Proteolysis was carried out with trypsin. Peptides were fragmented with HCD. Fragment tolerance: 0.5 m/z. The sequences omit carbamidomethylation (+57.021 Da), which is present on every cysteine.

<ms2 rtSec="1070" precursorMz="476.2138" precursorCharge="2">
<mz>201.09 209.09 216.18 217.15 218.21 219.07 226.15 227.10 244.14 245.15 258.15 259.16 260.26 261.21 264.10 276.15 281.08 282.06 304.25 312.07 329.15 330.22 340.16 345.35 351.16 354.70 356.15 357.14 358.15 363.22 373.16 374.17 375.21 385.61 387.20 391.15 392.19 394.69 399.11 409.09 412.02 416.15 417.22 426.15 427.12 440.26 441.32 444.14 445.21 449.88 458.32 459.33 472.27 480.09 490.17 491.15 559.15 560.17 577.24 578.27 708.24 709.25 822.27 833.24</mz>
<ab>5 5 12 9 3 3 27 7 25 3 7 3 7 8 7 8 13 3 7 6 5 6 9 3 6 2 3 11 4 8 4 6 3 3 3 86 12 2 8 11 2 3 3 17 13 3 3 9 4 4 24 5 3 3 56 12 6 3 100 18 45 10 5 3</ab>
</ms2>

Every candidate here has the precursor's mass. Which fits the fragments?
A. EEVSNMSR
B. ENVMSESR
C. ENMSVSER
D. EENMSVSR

C. The b and y ions that match come to 6 for A, 6 for B, 10 for C and 4 for D.

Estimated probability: 0.99
Ions assigned:
  216.18 a2
  226.15 b2-H2O
  244.14 b2
  304.25 y2
  357.14 b3-H2O
  373.16 y3-H2O
  374.17 y3-NH3
  391.15 y3
  392.19 y3 iso1
  444.14 b4-H2O
  472.27 y4-H2O
  490.17 y4
  491.15 y4 iso1
  559.15 y5-H2O
  577.24 y5
  578.27 y5 iso1
  708.24 y6
  709.25 y6 iso1
  822.27 y7